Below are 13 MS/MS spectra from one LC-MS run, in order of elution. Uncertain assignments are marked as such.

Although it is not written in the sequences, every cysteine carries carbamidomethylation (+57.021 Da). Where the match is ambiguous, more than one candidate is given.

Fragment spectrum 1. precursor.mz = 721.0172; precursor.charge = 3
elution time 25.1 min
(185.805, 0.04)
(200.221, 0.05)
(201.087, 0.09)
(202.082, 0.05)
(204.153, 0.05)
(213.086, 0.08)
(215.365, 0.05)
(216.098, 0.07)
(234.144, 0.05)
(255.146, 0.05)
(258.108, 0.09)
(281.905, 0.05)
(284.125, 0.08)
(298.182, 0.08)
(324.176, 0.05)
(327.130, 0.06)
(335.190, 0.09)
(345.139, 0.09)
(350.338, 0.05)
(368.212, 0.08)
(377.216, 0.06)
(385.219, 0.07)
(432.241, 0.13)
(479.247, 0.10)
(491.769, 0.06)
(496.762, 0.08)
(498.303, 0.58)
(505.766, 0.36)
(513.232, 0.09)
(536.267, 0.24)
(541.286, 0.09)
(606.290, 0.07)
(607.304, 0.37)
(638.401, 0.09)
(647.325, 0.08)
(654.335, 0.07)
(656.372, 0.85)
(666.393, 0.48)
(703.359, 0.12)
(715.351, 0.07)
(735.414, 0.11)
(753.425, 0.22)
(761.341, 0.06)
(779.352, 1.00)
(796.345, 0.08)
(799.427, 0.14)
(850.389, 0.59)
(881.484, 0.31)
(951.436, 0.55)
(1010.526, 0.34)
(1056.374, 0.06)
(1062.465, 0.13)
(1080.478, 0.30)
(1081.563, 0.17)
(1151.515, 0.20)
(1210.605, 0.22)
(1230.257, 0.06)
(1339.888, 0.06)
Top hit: VRELPASQEAETAGDAGGSTSK
Assignment confidence: secure, 99%
Peaks accounted for:
m/z 779.352: y9
m/z 850.389: y10
m/z 498.303: b4
m/z 951.436: y11
m/z 666.393: b6
m/z 607.304: y7
m/z 505.766: b9^2+
m/z 1010.526: b9
m/z 881.484: b8
m/z 1080.478: y12
m/z 536.267: y6
m/z 1210.605: b11
m/z 753.425: b7
m/z 1151.515: y13
m/z 1081.563: b10
m/z 1062.465: y12-H2O
m/z 432.241: b8-H2O^2+
m/z 735.414: b7-H2O
m/z 479.247: y5
m/z 335.190: y3
m/z 513.232: internal PASQE
m/z 541.286: b10^2+
m/z 345.139: internal SQE
m/z 638.401: a6
m/z 201.087: internal EA
m/z 258.108: internal QE
m/z 368.212: b7-H2O^2+
m/z 298.182: b5^2+
m/z 496.762: b9-H2O^2+
m/z 647.325: b12-H2O^2+
m/z 216.098: internal SQ
m/z 385.219: b3
m/z 377.216: b7^2+
m/z 761.341: y9-H2O
m/z 327.130: internal SQE-H2O
m/z 234.144: y2
m/z 202.082: internal GGS

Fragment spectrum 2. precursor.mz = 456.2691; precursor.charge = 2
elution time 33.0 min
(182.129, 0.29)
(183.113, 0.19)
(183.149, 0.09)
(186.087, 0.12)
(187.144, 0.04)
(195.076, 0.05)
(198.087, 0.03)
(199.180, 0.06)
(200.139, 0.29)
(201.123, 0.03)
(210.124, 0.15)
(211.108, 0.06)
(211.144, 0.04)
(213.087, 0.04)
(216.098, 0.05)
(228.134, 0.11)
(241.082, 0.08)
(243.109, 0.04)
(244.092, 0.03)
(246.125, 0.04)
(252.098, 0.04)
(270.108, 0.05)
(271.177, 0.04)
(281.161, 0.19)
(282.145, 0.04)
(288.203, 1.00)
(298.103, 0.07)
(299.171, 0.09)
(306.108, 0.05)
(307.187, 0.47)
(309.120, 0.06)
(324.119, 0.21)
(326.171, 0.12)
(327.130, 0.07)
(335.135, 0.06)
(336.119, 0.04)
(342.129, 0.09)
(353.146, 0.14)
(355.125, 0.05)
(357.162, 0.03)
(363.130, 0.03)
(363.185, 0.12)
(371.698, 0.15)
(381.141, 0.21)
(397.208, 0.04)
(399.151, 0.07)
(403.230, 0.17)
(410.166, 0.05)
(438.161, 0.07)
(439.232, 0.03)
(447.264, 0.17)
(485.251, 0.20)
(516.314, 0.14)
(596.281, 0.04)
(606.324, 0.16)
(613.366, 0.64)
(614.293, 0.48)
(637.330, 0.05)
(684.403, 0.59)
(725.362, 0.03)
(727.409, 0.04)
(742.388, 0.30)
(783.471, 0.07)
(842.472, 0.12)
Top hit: QVAPIDIR
Assignment confidence: secure, 99%
Peaks accounted for:
m/z 288.203: y2
m/z 613.366: y5
m/z 684.403: y6
m/z 307.187: y5^2+
m/z 200.139: a2
m/z 281.161: b3-H2O
m/z 403.230: y3
m/z 447.264: prec-H2O^2+
m/z 606.324: b6-H2O
m/z 210.124: b2-H2O
m/z 516.314: y4
m/z 326.171: internal PID
m/z 228.134: b2
m/z 183.149: internal PI-CO
m/z 299.171: b3
m/z 783.471: y7
m/z 211.108: b2-NH3
m/z 397.208: internal APID
m/z 282.145: b3-NH3
m/z 271.177: a3
m/z 211.144: internal PI

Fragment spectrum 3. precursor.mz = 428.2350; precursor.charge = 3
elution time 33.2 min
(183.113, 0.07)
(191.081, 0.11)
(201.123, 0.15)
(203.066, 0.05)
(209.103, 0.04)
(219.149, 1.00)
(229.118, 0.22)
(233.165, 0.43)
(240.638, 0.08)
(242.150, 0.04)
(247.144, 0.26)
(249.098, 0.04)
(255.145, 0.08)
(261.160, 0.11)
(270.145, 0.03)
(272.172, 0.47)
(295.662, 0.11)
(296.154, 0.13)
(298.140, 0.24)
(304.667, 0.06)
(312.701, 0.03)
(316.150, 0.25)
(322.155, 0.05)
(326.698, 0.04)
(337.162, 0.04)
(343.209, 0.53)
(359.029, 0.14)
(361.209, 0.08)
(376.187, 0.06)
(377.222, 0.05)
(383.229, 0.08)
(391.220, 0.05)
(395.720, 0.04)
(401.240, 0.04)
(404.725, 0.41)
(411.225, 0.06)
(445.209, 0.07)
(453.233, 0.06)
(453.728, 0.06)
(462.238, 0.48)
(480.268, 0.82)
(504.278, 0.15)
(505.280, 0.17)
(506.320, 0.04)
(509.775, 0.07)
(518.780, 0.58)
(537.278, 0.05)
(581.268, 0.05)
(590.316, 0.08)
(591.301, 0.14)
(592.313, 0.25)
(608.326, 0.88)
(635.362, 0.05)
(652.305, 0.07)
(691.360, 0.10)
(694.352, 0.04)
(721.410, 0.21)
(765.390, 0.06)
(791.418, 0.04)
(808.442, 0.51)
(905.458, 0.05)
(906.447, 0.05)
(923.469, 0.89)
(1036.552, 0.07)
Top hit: VFLDSIQHAPR
Assignment confidence: secure, 99%
Peaks accounted for:
m/z 219.149: a2
m/z 923.469: y8
m/z 608.326: y5
m/z 480.268: y4
m/z 518.780: y9^2+
m/z 343.209: y3
m/z 808.442: y7
m/z 462.238: y8^2+
m/z 272.172: y2
m/z 233.165: internal FL-CO
m/z 404.725: y7^2+
m/z 247.144: b2
m/z 592.313: y10^2+
m/z 316.150: internal LDS
m/z 298.140: internal LDS-H2O
m/z 229.118: internal LD
m/z 721.410: y6
m/z 201.123: internal SI
m/z 591.301: y5-NH3
m/z 296.154: y5-NH3^2+
m/z 261.160: internal FL
m/z 240.638: y4^2+
m/z 255.145: y2-NH3
m/z 361.209: y6^2+
m/z 183.113: internal SI-H2O
m/z 509.775: y9-H2O^2+
m/z 1036.552: y9
m/z 453.728: y8-NH3^2+
m/z 453.233: y8-H2O^2+
m/z 376.187: internal FLD
m/z 304.667: y5^2+
m/z 906.447: y8-NH3
m/z 203.066: internal DS
m/z 905.458: y8-H2O
m/z 395.720: y7-H2O^2+
m/z 242.150: internal IQ
m/z 337.162: internal QHA
m/z 791.418: y7-NH3
m/z 209.103: internal HA

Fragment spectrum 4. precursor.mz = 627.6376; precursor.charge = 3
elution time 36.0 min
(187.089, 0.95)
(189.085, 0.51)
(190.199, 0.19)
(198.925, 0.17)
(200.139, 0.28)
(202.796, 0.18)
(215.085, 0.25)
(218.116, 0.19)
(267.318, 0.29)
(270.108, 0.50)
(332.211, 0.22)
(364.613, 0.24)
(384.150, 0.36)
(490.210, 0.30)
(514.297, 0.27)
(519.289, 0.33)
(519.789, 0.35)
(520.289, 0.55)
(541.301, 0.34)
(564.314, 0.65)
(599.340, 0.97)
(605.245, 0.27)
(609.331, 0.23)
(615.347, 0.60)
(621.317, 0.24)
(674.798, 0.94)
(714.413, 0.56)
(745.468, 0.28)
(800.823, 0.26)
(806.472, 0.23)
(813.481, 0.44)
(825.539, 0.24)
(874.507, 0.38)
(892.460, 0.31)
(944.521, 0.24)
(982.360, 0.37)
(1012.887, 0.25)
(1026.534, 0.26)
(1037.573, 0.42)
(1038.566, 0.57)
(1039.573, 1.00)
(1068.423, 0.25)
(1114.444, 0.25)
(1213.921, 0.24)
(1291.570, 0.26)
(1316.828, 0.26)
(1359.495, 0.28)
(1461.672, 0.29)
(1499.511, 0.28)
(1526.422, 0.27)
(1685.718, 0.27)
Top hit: MRDGEQGYMVVTPLER
Assignment confidence: probable, 90%
Peaks accounted for:
m/z 615.347: y5
m/z 714.413: y6
m/z 813.481: y7
m/z 514.297: y4
m/z 1068.423: b9
m/z 944.521: y8

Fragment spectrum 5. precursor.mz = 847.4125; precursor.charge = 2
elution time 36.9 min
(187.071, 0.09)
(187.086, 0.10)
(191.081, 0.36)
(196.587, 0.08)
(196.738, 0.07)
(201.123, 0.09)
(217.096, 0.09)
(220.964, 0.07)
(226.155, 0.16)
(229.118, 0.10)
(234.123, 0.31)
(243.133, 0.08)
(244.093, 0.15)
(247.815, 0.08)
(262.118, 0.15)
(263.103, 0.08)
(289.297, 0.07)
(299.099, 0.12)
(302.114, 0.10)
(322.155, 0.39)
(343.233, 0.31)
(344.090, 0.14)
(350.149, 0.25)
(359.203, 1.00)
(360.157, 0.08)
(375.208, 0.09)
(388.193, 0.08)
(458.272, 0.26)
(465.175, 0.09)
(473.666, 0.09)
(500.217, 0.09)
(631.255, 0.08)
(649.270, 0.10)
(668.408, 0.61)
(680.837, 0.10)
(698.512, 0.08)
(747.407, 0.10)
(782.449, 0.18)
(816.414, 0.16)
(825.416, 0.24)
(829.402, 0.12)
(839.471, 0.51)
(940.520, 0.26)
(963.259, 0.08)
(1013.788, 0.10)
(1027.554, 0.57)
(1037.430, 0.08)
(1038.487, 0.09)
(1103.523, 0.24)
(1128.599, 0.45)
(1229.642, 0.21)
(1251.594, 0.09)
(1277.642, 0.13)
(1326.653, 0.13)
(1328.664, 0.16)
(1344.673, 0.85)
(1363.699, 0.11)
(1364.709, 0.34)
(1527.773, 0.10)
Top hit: YWDTTSTGNPIVPSR
Assignment confidence: secure, 99%
Peaks accounted for:
m/z 359.203: y3
m/z 1344.673: y13
m/z 668.408: y6
m/z 1027.554: y10
m/z 839.471: y8
m/z 1128.599: y11
m/z 322.155: a2
m/z 940.520: y9
m/z 458.272: y4
m/z 350.149: b2
m/z 1229.642: y12
m/z 782.449: y7
m/z 1326.653: y13-H2O
m/z 302.114: internal WD
m/z 465.175: b3

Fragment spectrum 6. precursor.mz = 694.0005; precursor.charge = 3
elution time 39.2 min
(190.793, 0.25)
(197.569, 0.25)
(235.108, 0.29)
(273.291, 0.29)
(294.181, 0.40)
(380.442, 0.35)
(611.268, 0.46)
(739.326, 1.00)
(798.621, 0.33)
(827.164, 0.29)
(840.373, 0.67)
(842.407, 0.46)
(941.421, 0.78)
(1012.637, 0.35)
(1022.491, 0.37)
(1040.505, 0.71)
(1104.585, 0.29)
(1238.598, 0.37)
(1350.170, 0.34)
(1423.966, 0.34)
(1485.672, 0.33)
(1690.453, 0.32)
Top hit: VSEELHFPTVTTGASDDFK
Assignment confidence: probable, 90%
Peaks accounted for:
m/z 739.326: y7
m/z 941.421: y9
m/z 1040.505: b9
m/z 840.373: y8
m/z 842.407: b7
m/z 611.268: y5
m/z 294.181: y2
m/z 1022.491: b9-H2O
m/z 1238.598: y12

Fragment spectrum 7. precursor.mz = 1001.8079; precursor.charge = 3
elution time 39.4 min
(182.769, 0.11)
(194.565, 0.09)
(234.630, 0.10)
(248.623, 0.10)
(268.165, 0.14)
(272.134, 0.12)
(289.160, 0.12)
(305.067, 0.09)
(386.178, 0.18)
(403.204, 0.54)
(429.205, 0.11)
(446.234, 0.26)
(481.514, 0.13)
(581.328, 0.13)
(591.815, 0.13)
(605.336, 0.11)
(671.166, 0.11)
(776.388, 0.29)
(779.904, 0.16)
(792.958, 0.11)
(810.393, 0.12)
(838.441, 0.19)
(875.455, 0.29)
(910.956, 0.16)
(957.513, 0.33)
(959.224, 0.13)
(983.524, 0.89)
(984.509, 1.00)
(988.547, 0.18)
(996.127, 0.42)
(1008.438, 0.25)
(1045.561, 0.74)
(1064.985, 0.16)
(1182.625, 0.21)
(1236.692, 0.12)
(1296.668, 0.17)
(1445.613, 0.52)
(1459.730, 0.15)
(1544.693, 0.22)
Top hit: GAIRLPDDDDDFDVYNHGLVTTQPSSR
Assignment confidence: probable, 90%
Peaks accounted for:
m/z 1045.561: y10
m/z 1445.613: b13
m/z 996.127: prec-NH3^3+
m/z 776.388: y7
m/z 875.455: y8
m/z 446.234: y4
m/z 1008.438: b18^2+
m/z 1544.693: b14
m/z 1182.625: y11
m/z 838.441: b8
m/z 988.547: y9
m/z 1296.668: y12
m/z 1064.985: b19^2+
m/z 910.956: y16^2+
m/z 779.904: y14^2+
m/z 1459.730: y13
m/z 591.815: y11^2+
m/z 429.205: y4-NH3

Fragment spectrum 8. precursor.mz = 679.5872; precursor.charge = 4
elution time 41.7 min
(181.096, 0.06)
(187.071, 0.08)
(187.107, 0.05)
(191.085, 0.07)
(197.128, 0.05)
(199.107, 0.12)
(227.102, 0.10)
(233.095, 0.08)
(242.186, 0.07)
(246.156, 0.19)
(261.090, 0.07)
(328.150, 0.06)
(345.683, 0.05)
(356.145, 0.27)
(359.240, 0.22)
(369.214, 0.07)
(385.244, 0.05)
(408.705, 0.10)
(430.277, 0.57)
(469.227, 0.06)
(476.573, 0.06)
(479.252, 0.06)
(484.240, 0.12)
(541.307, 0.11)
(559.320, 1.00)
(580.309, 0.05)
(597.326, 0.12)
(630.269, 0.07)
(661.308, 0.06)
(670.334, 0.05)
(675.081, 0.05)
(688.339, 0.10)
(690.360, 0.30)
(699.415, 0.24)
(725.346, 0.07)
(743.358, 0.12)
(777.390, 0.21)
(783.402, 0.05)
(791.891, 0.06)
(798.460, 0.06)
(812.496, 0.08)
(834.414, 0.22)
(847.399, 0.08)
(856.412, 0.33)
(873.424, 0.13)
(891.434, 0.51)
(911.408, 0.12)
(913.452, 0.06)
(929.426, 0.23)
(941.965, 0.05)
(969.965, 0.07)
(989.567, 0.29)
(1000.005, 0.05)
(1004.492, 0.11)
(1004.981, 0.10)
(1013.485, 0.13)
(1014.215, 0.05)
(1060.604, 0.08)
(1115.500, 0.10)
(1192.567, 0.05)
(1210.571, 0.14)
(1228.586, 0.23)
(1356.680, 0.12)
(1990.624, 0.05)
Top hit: EGLKEGEGEWLKPEEIGGSMEALAR
Assignment confidence: secure, 99%
Peaks accounted for:
m/z 559.320: y5
m/z 430.277: y4
m/z 891.434: y9
m/z 856.412: b15^2+
m/z 690.360: y6
m/z 356.145: internal PEE
m/z 1228.586: b11
m/z 929.426: b9
m/z 834.414: y8
m/z 359.240: y3
m/z 777.390: y7
m/z 246.156: y2
m/z 1210.571: b11-H2O
m/z 873.424: y9-H2O
m/z 1013.485: b19^2+
m/z 484.240: internal KPEE
m/z 743.358: b7
m/z 1356.680: b12
m/z 199.107: internal PE-CO
m/z 911.408: b9-H2O
m/z 1004.492: b19-H2O^2+
m/z 541.307: y5-H2O
m/z 227.102: internal PE
m/z 408.705: y8-H2O^2+
m/z 1004.981: b19-NH3^2+
m/z 1115.500: b10
m/z 187.071: b2
m/z 847.399: b15-H2O^2+
m/z 233.095: internal ME-CO
m/z 725.346: b7-H2O
m/z 242.186: internal LK
m/z 261.090: internal ME
m/z 791.891: b14^2+
m/z 469.227: internal PEEI
m/z 670.334: b12-NH3^2+
m/z 675.081: prec-H2O^4+
m/z 345.683: y6^2+

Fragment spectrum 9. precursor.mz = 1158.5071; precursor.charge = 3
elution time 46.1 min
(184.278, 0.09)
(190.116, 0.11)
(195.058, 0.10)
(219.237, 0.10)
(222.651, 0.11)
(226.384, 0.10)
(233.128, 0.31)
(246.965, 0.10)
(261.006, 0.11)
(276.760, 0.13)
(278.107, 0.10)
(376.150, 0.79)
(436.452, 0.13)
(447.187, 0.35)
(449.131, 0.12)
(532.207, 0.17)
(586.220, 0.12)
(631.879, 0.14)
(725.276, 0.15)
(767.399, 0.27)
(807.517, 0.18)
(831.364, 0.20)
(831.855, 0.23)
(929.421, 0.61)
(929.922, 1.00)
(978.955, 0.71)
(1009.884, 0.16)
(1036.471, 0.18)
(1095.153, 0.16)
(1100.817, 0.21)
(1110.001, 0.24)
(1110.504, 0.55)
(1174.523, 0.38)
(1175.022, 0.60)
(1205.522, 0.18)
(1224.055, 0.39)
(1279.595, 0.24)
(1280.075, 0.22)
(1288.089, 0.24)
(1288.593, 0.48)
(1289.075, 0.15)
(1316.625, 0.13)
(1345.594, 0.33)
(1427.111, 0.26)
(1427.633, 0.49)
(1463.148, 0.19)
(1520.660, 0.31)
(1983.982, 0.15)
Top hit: SSPYDAYDQVEFDVPVGINGDCYDRYLCR
Assignment confidence: probable, 90%
Peaks accounted for:
m/z 929.922: y15^2+ iso1
m/z 376.150: internal PYD
m/z 978.955: y16^2+
m/z 929.421: y15^2+
m/z 1175.022: y19^2+ iso1
m/z 1110.504: y18^2+ iso1
m/z 1288.593: y21^2+ iso1
m/z 1224.055: y20^2+
m/z 1174.523: y19^2+
m/z 447.187: internal PYDA
m/z 1345.594: y22^2+
m/z 767.399: y5
m/z 1288.089: y21^2+
m/z 1110.001: y18^2+
m/z 831.364: y13^2+
m/z 1205.522: y8
m/z 1036.471: y17^2+
m/z 532.207: b5-H2O
m/z 725.276: internal PYDAYD

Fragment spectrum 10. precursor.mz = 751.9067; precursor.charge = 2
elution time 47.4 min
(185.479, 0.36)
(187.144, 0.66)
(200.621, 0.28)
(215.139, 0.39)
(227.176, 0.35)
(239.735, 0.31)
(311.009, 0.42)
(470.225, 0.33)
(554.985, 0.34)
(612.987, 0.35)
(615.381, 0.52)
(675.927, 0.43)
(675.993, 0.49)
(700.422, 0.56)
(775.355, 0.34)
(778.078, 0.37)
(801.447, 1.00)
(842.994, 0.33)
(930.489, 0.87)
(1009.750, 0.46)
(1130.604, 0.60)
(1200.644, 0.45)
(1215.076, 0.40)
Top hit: LTGTSLEDALKALGN
Assignment confidence: probable, 90%
Peaks accounted for:
m/z 801.447: y8
m/z 930.489: y9
m/z 187.144: a2
m/z 1130.604: y11
m/z 615.381: y6
m/z 1200.644: b12
m/z 215.139: b2

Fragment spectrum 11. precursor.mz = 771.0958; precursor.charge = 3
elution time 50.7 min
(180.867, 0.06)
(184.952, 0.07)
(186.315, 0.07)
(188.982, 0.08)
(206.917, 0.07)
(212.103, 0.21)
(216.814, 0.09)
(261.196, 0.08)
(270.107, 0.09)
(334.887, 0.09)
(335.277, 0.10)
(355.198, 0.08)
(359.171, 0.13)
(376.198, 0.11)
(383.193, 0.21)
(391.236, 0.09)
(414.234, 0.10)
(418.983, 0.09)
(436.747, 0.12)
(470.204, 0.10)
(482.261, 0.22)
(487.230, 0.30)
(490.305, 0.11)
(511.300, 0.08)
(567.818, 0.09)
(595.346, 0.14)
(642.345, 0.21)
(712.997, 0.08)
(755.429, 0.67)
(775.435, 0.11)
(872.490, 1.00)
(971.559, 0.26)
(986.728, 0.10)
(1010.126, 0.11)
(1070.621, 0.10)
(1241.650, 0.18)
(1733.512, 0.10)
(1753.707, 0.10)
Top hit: DGKIEVIPNFQVVPGDIVIMK
Assignment confidence: probable, 90%
Peaks accounted for:
m/z 872.490: y8
m/z 755.429: b7
m/z 487.230: internal PNFQ
m/z 971.559: y9
m/z 482.261: internal PGDIV
m/z 212.103: internal PN
m/z 383.193: internal PGDI
m/z 642.345: b6
m/z 1241.650: b11
m/z 595.346: internal PGDIVI
m/z 359.171: internal PNF
m/z 436.747: y8^2+
m/z 775.435: y7
m/z 490.305: y4
m/z 414.234: b4
m/z 1070.621: y10
m/z 270.107: internal PGD
m/z 391.236: y3

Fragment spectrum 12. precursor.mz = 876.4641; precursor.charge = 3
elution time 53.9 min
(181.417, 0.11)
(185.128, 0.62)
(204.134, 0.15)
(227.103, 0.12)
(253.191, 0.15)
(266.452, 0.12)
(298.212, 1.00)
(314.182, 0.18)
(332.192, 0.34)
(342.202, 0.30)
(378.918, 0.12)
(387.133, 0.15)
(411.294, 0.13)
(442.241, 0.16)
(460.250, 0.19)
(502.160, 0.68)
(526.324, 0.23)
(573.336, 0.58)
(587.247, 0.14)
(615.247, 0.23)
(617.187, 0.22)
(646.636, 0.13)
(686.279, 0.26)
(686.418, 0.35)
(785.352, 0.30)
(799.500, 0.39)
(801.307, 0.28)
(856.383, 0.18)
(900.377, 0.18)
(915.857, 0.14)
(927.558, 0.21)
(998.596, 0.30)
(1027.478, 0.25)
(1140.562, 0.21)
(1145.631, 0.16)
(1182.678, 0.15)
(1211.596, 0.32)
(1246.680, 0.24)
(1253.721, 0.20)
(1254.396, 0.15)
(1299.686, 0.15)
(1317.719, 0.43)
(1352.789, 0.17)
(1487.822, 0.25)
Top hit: ALIIDPECDIAVATM[Oxidation]AQLLLQQGK
Assignment confidence: secure, 99%
Peaks accounted for:
m/z 298.212: b3
m/z 502.160: internal DPEC
m/z 185.128: b2
m/z 573.336: y5
m/z 1317.719: y12
m/z 799.500: y7
m/z 686.418: y6
m/z 332.192: y3
m/z 1211.596: b11
m/z 998.596: y9
m/z 342.202: internal IID
m/z 686.279: internal PECDIA
m/z 1027.478: b9
m/z 1487.822: y14
m/z 1246.680: y11
m/z 526.324: b5
m/z 615.247: internal PECDI
m/z 927.558: y8
m/z 1140.562: b10
m/z 1253.721: y12-CH4SO
m/z 460.250: y4
m/z 314.182: y3-H2O
m/z 1352.789: y13-CH4SO
m/z 442.241: y4-H2O
m/z 1145.631: y10
m/z 204.134: y2
m/z 387.133: internal PEC
m/z 1182.678: y11-CH4SO
m/z 411.294: b4
m/z 227.103: internal PE

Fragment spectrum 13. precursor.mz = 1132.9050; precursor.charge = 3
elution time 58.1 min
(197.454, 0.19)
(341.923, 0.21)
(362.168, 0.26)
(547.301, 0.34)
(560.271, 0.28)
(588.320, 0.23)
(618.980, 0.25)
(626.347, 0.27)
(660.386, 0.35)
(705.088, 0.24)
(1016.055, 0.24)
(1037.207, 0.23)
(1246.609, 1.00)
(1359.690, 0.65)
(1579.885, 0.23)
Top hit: GLTTGTLPTFVDIGNSFSGTAIDEDNLLMQLR
Assignment confidence: uncertain, 60%
Peaks accounted for:
m/z 1246.609: y10
m/z 1359.690: y11
m/z 660.386: y5
m/z 547.301: y4
m/z 560.271: internal PTFVD
m/z 626.347: b7-H2O
m/z 362.168: internal FVD

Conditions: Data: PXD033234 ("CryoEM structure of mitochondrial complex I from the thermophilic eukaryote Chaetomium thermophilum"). Organism of origin: Thermochaetoides thermophila. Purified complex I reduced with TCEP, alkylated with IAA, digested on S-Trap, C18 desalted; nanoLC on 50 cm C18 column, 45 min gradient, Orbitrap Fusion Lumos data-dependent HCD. Sample conditions: material: purified mitochondrial complex I. Digestion protease: trypsin. Fragmentation was carried out by HCD, with Orbitrap Fusion Lumos as the instrument.